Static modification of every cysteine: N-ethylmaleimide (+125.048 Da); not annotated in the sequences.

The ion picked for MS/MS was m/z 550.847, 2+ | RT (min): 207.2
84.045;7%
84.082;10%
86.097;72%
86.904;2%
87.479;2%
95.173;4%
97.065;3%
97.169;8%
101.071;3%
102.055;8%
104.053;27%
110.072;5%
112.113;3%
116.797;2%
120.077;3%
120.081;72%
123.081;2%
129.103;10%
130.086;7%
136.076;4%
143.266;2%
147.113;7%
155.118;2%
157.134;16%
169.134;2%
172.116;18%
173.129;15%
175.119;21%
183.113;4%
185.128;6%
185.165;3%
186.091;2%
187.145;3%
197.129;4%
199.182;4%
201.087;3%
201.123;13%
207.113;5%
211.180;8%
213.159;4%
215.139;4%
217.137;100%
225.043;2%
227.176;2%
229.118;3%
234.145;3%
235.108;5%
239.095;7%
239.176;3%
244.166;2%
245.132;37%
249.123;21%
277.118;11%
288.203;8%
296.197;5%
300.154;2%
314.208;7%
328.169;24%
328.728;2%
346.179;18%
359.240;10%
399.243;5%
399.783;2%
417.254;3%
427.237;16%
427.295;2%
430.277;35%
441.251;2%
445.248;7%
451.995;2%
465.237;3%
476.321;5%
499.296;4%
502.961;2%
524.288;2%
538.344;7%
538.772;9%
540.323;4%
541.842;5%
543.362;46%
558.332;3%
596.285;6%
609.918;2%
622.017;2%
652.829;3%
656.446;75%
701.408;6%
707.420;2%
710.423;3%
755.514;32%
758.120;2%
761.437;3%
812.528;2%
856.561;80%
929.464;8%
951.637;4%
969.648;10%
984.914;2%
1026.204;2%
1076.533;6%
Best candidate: MLTVLLAALR
Confidence: almost certain
Modified residues: none | Calculated mass: 1099.6787 Da | Explained intensity: 68% | Cleavages seen: 9 of 9 | Protein match: protein O-GlcNAcase (Oga, Q9VDC9) | Protein positions: 965-974 | Protein's organism: Drosophila melanogaster | Neutral mass: 1099.679 Da | Stretches of unproven order: none
Interpreted peaks:
imm(L/I): 86.097
imm(M): 104.053
internal-LA-CO: 157.134
internal-TV-CO: 173.129
y1: 175.119
internal-TV-H2O: 183.113
internal-LA: 185.128
internal-VL-CO: 185.165
internal-LT-CO: 187.145
internal-LT-H2O: 197.129
internal-LL-CO: 199.182
internal-TV: 201.123
internal-VL: 213.159
internal-LT: 215.139
a2: 217.137
internal-LL: 227.176
b2: 245.132
y2: 288.203
internal-LTV-H2O: 296.197
internal-LTV: 314.208
b3-H2O: 328.169
y6²⁺: 328.728
b3: 346.179
y3: 359.240
a4: 417.254
b4-H2O: 427.237
internal-LTVL: 427.295
y4: 430.277
b4: 445.248
y9-H2O²⁺: 476.321
b5-H2O: 540.323
p-H2O²⁺: 541.842
y5: 543.362
b5: 558.332
y6: 656.446
y7: 755.514
y8: 856.561
y9-H2O: 951.637
y9: 969.648

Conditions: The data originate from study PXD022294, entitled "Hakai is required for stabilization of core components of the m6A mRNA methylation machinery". Sample: Drosophila melanogaster. Experimental condition: strain: S2R+; material: cells; genotype: control knockdown (lacZ dsRNA). The digestion used trypsin. Instrument used: Q Exactive Plus. Fragmentation used: HCD.